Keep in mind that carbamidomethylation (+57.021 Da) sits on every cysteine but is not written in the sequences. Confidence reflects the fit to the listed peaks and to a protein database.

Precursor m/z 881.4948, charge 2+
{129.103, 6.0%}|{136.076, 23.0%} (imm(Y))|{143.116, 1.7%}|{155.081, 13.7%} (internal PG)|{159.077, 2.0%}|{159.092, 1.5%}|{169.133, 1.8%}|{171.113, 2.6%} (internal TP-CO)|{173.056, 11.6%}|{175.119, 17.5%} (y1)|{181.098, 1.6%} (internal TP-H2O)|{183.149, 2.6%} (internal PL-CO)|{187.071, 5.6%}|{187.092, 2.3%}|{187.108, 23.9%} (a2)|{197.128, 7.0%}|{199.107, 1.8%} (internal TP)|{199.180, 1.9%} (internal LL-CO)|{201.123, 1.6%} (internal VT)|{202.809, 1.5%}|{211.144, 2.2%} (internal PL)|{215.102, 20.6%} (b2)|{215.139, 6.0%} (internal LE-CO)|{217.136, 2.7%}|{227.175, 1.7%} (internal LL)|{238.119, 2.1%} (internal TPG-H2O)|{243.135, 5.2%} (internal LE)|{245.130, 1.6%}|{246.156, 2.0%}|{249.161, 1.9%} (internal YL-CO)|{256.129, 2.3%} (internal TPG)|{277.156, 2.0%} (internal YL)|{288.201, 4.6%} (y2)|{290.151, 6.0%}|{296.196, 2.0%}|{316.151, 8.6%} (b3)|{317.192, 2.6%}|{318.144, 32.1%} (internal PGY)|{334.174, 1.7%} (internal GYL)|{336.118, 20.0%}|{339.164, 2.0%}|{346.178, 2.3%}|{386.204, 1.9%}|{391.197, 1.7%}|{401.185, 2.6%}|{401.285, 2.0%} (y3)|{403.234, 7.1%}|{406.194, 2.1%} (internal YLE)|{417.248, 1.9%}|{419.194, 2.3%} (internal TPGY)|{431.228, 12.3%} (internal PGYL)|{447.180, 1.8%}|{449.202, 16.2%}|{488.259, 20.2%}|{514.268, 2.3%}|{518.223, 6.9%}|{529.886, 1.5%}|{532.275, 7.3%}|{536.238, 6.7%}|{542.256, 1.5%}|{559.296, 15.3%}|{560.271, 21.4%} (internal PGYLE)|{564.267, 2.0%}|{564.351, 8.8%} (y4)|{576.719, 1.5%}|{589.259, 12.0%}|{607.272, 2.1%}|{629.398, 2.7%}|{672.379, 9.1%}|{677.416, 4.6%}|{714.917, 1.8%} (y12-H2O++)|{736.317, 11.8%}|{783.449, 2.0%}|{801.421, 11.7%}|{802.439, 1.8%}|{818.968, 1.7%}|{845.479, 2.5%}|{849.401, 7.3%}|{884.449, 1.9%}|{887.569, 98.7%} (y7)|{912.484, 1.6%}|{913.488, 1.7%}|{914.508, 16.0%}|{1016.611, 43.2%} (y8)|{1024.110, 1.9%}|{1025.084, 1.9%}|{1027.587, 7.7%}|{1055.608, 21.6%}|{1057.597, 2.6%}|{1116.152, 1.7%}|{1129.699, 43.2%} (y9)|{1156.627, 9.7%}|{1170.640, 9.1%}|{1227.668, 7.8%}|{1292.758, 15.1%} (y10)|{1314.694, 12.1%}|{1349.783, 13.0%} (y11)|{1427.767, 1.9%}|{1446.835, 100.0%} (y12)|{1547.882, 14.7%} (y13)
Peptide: DVTPGYLEPLLYLIR (secure, 99%)
Calculated monoisotopic mass: 1760.9713 Da
Precursor mass error: +2.1 ppm
Explained intensity: 62%
Backbone bonds with an ion: 11 of 14
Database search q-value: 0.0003
Protein's organism: Nematostella vectensis
Neutral mass: 1760.975 Da

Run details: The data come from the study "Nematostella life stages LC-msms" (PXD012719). The origin of the sample is Nematostella vectensis. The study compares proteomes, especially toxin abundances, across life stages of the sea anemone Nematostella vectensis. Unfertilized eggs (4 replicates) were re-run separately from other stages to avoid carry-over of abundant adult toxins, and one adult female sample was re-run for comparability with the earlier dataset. Proteins were digested with trypsin. Run on Q Exactive. Multiply charged fragments may be listed at their singly charged m/z, since the data were charge-deconvoluted.